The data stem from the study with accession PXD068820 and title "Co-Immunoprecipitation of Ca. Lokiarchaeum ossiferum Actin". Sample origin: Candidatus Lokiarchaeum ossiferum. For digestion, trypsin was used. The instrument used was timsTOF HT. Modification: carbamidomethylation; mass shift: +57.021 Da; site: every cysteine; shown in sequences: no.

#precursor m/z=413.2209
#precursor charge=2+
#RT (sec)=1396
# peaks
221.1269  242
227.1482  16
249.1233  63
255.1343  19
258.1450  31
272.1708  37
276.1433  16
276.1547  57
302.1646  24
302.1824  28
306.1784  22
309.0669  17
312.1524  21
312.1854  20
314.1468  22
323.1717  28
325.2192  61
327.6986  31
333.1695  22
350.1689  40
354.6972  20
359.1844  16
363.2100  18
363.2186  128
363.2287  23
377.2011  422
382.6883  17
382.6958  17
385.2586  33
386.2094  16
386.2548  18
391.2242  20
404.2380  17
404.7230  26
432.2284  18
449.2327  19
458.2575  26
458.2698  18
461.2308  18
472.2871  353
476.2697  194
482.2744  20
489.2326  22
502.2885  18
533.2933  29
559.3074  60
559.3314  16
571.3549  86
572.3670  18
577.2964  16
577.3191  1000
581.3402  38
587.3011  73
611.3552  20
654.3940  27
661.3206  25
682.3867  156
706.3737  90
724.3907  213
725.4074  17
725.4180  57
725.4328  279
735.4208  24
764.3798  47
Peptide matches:
- TFTVTEK, 99%
Calculated mass: 824.4280 Da
Error: -0.9 ppm
Cleavages seen: 5 of 6
Taxon: Streptococcus sp.
Measured neutral mass: 824.427 Da
Peaks accounted for: 577.32 [y5] | 377.20 [y3] | 221.13 [a2] | 724.39 [y6] | 476.27 [y4] | 706.37 [y6-H2O] | 249.12 [b2] | 559.31 [y5-H2O] | 276.15 [y2] | 350.17 [b3] | 258.15 [y2-H2O] | 458.26 [y4-H2O] | 661.32 [b6-H2O] | 449.23 [b4]